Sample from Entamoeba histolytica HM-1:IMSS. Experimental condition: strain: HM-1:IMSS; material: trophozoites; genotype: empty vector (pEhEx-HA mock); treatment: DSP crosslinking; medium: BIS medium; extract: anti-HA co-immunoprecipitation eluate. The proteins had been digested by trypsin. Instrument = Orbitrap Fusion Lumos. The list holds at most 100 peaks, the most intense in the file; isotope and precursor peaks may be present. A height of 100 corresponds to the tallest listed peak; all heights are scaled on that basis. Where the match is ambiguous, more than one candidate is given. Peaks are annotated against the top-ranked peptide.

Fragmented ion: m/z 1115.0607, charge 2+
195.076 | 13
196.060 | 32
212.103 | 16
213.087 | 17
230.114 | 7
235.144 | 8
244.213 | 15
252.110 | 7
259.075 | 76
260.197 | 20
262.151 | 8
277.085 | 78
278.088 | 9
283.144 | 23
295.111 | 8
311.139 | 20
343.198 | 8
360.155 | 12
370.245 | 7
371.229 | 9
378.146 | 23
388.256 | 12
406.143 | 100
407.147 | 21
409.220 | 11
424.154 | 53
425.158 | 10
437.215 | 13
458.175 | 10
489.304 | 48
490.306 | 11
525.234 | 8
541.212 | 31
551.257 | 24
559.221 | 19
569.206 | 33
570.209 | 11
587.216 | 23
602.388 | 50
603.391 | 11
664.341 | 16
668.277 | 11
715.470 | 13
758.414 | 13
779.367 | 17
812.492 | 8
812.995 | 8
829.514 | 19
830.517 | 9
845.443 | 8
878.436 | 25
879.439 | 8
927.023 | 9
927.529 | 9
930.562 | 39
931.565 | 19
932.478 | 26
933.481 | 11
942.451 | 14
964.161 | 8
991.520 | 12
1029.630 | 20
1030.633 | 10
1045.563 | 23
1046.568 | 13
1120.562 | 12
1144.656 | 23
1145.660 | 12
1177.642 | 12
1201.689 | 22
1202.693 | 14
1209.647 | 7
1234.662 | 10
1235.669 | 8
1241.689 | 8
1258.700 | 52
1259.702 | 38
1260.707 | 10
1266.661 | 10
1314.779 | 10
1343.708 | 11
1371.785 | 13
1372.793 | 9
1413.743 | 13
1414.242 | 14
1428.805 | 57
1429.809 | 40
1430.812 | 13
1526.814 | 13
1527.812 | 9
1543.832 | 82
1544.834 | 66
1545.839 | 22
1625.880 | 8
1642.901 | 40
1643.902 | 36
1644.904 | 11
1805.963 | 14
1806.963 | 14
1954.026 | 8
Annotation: 260.197 is y2+, 388.256 is y3+, 489.304 is y4+, 602.388 is y5+, 715.470 is y6+, 829.514 is y7+, 930.562 is y8+, 1029.630 is y9+, 1144.656 is y10+, 1258.700 is y11+, 1371.785 is y12+, 1428.805 is y13+, 1543.832 is y14+, 1642.901 is y15+, 1805.963 is y16+, 277.085 is b2+, 424.154 is b3+, 587.216 is b4+, 370.245 is y3-H2O+, 371.229 is y3-NH3+, 812.492 is y7-NH3+, 1526.814 is y14-NH3+, 1625.880 is y15-NH3+, 213.087 is b2-CH4SO+, 259.075 is b2-H2O+, 360.155 is b3-CH4SO+, 406.143 is b3-H2O+, 569.206 is b4-H2O+, 668.277 is b5-H2O+, 559.221 is a4+, 212.103 is int TQ-H2O, 230.114 is int TQ, 283.144 is int FY-CO, 295.111 is int M[Oxidation]F, 311.139 is int FY, 343.198 is int LTQ, 458.175 is int M[Oxidation]FY, 525.234 is int FYVD, 278.088 is b2+ isotope, 407.147 is b3-H2O+ isotope, 425.158 is b3+ isotope, 490.306 is y4+ isotope, 570.209 is b4-H2O+ isotope, 603.391 is y5+ isotope, 830.517 is y7+ isotope, 931.565 is y8+ isotope, 1030.633 is y9+ isotope, 1145.660 is y10+ isotope, 1259.702 is y11+ isotope, 1260.707 is y11+ 2nd isotope, 1372.793 is y12+ isotope, 1429.809 is y13+ isotope, 1430.812 is y13+ 2nd isotope, 1527.812 is y14-NH3+ isotope, 1544.834 is y14+ isotope, 1545.839 is y14+ 2nd isotope, 1643.902 is y15+ isotope, 1644.904 is y15+ 2nd isotope, 1806.963 is y16+ isotope
Leading candidate: EM[Oxidation]FYVDGLNDVTNILTQLK
Chance of being right: 0.99
Alternatives: n/a
PTMs: oxidation on M2
Formula: C99H157N23O33S
Theoretical neutral mass: 2228.1035 Da
Share of listed intensity explained: 72%
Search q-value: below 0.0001
Measured neutral mass: 2228.107 Da
Order not fixed by the main ion series: E1-M2, L18-K19